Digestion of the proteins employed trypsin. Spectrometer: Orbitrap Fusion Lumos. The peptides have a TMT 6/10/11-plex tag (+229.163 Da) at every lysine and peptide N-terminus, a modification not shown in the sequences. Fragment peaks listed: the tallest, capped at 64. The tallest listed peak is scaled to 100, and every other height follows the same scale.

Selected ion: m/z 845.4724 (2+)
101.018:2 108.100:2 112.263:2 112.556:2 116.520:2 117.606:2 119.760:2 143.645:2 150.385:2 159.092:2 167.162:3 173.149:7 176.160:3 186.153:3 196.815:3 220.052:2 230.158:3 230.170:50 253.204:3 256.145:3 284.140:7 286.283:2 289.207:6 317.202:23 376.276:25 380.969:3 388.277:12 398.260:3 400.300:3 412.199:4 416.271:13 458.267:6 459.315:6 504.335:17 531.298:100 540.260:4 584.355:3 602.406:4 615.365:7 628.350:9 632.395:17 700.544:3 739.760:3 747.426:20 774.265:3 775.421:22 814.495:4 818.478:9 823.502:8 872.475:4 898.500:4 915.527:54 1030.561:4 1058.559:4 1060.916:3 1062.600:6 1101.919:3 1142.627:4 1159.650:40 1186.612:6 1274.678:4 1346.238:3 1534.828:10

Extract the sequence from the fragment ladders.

Since the precursor at m/z 845.4724 has charge 2+, its neutral mass is 1688.930 Da.

For the y series, read from the C-terminus and start from water plus a proton (19.018):
y1 376.276: +357.258 = K(+229.16)
y2 504.335: +128.059 = Q
y3 632.395: +128.060 = Q
y4 818.478: +186.083 = W
y5 915.527: +97.049 = P
y6 1062.600: +147.073 = F
y7 1159.650: +97.050 = P
y8 1274.678: +115.028 = D
MH+ minus the last y ion: 415.26 = a gap (could be W, or S + V, after taking off the terminal +229.16, in either order)

Starting from a proton (1.007), the b series reads from the N-terminus:
b1 317.202: +316.195 = S with the terminal +229.16
b2 416.271: +99.069 = V
b3 531.298: +115.027 = D
b4 628.350: +97.052 = P
b5 775.421: +147.071 = F
b6 872.475: +97.054 = P
b7 1058.559: +186.084 = W
b8 1186.612: +128.053 = Q
Gap between the last b ion and the whole peptide (MH+, less water): 485.31 = a gap (could be K(+229.16) + Q, in either order)

We match the spectrum to SVDPFPWQQK, calculated mass 1688.929 Da.

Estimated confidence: secure
Annotation: y1 at 376.276, y2 at 504.335, y3 at 632.395, y4 at 818.478, y5 at 915.527, y5^2+ at 458.267, y6 at 1062.600, y7 at 1159.650, y8 at 1274.678, b1 at 317.202, b2 at 416.271, b3 at 531.298, b4 at 628.350, b5 at 775.421, b6 at 872.475, b7 at 1058.559, b8 at 1186.612, y3-17 at 615.365, y5-17 at 898.500, y7-17 at 1142.627, b2-18 at 398.260, a1 at 289.207, a2 at 388.277, a5 at 747.426, a7 at 1030.561, PW-28 internal at 256.145, PW internal at 284.140, PWQ internal at 412.199, PWQQ internal at 540.260, W immonium at 159.092, whole tag at 230.170